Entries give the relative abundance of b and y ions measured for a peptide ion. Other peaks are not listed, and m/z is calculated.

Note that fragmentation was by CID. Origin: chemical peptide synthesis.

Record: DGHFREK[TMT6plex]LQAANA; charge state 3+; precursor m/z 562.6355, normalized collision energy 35
204.098 → 5 y2;
275.135 → 2 y3;
307.146 → 2 b5++;
310.115 → 5 b3;
346.172 → 3 y4;
457.183 → 3 b4;
472.790 → 6 y7++;
474.231 → 8 y5;
537.311 → 3 y8++;
550.296 → 8 b7++;
587.315 → 3 y6;
606.838 → 25 b8++;
613.284 → 9 b5;
615.362 → 11 y9++;
670.867 → 68 b9++;
688.896 → 32 y10++;
706.386 → 46 b10++;
742.327 → 100 b6;
757.425 → 5 y11++;
798.926 → 20 b12++

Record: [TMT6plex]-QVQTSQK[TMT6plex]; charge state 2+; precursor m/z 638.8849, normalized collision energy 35
346.711 → 5 y4++;
358.229 → 88 b1;
376.276 → 34 y1;
410.740 → 4 y5++;
457.297 → 52 b2;
460.274 → 3 y6++;
504.334 → 24 y2;
585.356 → 72 b3;
591.366 → 50 y3;
686.403 → 16 b4;
692.414 → 58 y4;
773.435 → 17 b5;
820.473 → 58 y5;
901.494 → 36 b6;
919.541 → 100 y6

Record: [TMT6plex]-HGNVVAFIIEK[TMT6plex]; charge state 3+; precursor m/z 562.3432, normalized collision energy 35
309.705 → 5 y3++;
319.185 → 3 b4++;
366.247 → 3 y4++;
368.719 → 6 b5++;
376.276 → 44 y1;
404.237 → 29 b6++;
439.781 → 5 y5++;
475.300 → 2 y6++;
477.772 → 68 b7++;
505.318 → 69 y2;
534.314 → 100 b8++;
590.856 → 87 b9++;
618.402 → 65 y3;
637.362 → 1 b4;
655.377 → 93 b10++;
731.486 → 10 y4;
736.430 → 3 b5;
807.467 → 7 b6;
878.555 → 3 y5;
949.592 → 2 y6;
954.536 → 8 b7;
1067.620 → 4 b8

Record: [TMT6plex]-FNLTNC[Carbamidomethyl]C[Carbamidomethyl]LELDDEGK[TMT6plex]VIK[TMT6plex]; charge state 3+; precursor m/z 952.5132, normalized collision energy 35
376.276 → 62 y1;
377.239 → 12 b1;
473.347 → 19 y4++;
489.360 → 28 y2;
491.282 → 16 b2;
501.857 → 31 y5++;
566.379 → 100 y6++;
588.428 → 34 y3;
604.366 → 19 b3;
623.892 → 69 y7++;
681.406 → 9 y8++;
705.413 → 19 b4;
737.948 → 41 y9++;
802.469 → 25 y10++;
819.456 → 12 b5;
859.011 → 25 y11++;
939.026 → 19 y12++;
945.686 → 6 y4;
979.487 → 9 b6;
1002.708 → 9 y5;
1019.042 → 22 y13++;
1076.063 → 34 y14++;
1126.587 → 50 y15++;
1131.750 → 12 y6;
1134.556 → 31 b15++;
1139.518 → 16 b7;
1183.129 → 19 y16++;
1184.090 → 56 b16++;
1240.632 → 53 b17++;
1246.777 → 16 y7;
1252.602 → 9 b8;
1361.804 → 16 y8;
1381.644 → 25 b9;
1474.888 → 3 y9;
1603.931 → 6 y10;
1609.755 → 31 b11;
1724.782 → 38 b12;
1853.825 → 16 b13

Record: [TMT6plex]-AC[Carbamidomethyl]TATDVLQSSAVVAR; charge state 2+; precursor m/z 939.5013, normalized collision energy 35
301.207 → 6 b1;
345.224 → 3 y3;
444.293 → 3 y4;
461.238 → 12 b2;
515.330 → 3 y5;
562.286 → 12 b3;
602.362 → 5 y6;
633.323 → 15 b4;
689.394 → 14 y7;
709.386 → 4 y14++;
734.370 → 10 b5;
817.453 → 14 y8;
849.397 → 100 b6;
948.466 → 25 b7;
1029.605 → 80 y10;
1061.550 → 24 b8;
1144.632 → 17 y11;
1189.608 → 11 b9;
1245.680 → 20 y12;
1276.641 → 3 b10;
1316.717 → 15 y13;
1363.672 → 2 b11;
1417.765 → 14 y14;
1434.710 → 3 b12;
1533.778 → 6 b13;
1577.795 → 14 y15;
1632.846 → 3 b14;
1703.884 → 6 b15

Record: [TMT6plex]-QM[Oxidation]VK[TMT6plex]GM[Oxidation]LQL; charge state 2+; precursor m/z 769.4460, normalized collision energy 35
260.160 → 1 y2;
358.229 → 12 b1;
373.245 → 1 y3;
467.783 → 2 y6++;
481.299 → 14 b4++;
505.264 → 5 b2;
509.810 → 4 b5++;
520.280 → 1 y4;
577.301 → 3 y5;
583.327 → 14 b6++;
590.835 → 3 y8++;
604.333 → 7 b3;
639.869 → 34 b7++;
703.899 → 100 b8++;
934.559 → 9 y6;
961.591 → 6 b4;
1018.612 → 1 b5;
1033.628 → 4 y7;
1165.647 → 1 b6;
1180.663 → 7 y8;
1278.731 → 2 b7

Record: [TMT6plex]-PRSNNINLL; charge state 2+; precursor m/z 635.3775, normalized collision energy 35
245.186 → 2 y2;
342.703 → 1 b4++;
399.725 → 7 b5++;
456.267 → 10 b6++;
483.324 → 2 b2;
513.288 → 100 b7++;
569.830 → 49 b8++;
570.356 → 54 b3;
684.399 → 1 b4;
798.442 → 6 b5;
911.526 → 11 b6;
1025.569 → 14 b7

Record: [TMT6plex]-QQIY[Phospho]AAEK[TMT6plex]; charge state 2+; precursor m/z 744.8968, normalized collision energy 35
324.200 → 1 y4++;
358.229 → 68 b1;
376.276 → 79 y1;
445.715 → 2 y5++;
486.287 → 72 b2;
502.257 → 1 y6++;
505.318 → 28 y2;
566.286 → 3 y7++;
576.355 → 27 y3;
599.371 → 51 b3;
647.393 → 33 y4;
842.401 → 26 b4;
890.422 → 49 y5;
913.438 → 23 b5;
984.475 → 24 b6;
1003.506 → 55 y6;
1113.518 → 100 b7;
1131.565 → 15 y7

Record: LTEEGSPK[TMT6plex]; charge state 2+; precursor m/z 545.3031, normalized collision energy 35
215.139 → 3 b2;
344.182 → 2 b3;
373.716 → 1 y5++;
376.276 → 7 y1;
438.237 → 10 y6++;
473.328 → 100 y2;
488.761 → 4 y7++;
530.246 → 8 b5;
560.361 → 11 y3;
617.382 → 47 y4;
714.330 → 1 b7;
746.425 → 11 y5;
875.467 → 3 y6

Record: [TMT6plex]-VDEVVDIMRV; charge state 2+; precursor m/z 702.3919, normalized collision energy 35
329.239 → 7 b1;
405.228 → 2 y3;
444.266 → 30 b2;
518.312 → 78 y4;
538.276 → 1 y9++;
573.308 → 16 b3;
633.339 → 4 y5;
643.852 → 35 b9++;
672.377 → 16 b4;
732.407 → 5 y6;
771.445 → 10 b5;
831.476 → 10 y7;
886.472 → 100 b6;
960.518 → 23 y8;
999.556 → 11 b7;
1075.545 → 12 y9;
1130.596 → 5 b8

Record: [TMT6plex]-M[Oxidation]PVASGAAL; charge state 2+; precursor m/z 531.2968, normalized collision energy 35
203.139 → 30 y2;
377.206 → 30 b1;
418.230 → 50 y5;
474.258 → 100 b2;
489.267 → 30 y6;
573.327 → 40 b3;
644.364 → 60 b4;
685.388 → 20 y8;
731.396 → 20 b5;
859.455 → 90 b7;
930.492 → 20 b8

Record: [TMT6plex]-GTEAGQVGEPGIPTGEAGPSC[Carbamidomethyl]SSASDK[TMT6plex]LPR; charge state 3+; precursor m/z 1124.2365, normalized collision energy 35
371.760 → 18 y4++;
385.256 → 2 y3;
388.239 → 1 b2;
429.274 → 1 y5++;
517.282 → 8 b3;
551.825 → 1 y8++;
588.319 → 7 b4;
595.341 → 2 y9++;
645.341 → 4 b5;
675.356 → 2 y10++;
742.514 → 22 y4;
767.398 → 11 y12++;
773.399 → 25 b6;
795.909 → 17 y13++;
831.428 → 28 y14++;
857.541 → 2 y5;
872.468 → 21 b7;
895.949 → 2 y15++;
924.460 → 9 y16++;
929.489 → 9 b8;
944.573 → 3 y6;
974.983 → 2 y17++;
1015.610 → 10 y7;
1023.510 → 100 y18++;
1058.532 → 82 b9;
1080.052 → 7 y19++;
1102.642 → 9 y8;
1108.563 → 1 y20++;
1155.584 → 1 b10;
1157.089 → 86 y21++;
1189.674 → 7 y9;
1212.606 → 14 b11;
1221.610 → 2 y22++;
1250.121 → 21 y23++;
1299.655 → 13 y24++;
1325.690 → 40 b12;
1349.704 → 2 y10;
1363.684 → 3 y25++;
1392.195 → 5 y26++;
1427.714 → 10 y27++;
1436.736 → 1 y11;
1492.235 → 3 y28++;
1493.727 → 4 b27++;
1523.790 → 2 b14;
1533.789 → 7 y12;
1542.759 → 2 y29++;
1550.269 → 8 b28++;
1580.812 → 2 b15;
1590.811 → 12 y13;
1598.795 → 5 b29++;
1661.848 → 6 y14;
1709.854 → 5 b16;
1780.891 → 3 b17;
1790.890 → 1 y15;
1837.913 → 2 b18;
1847.912 → 3 y16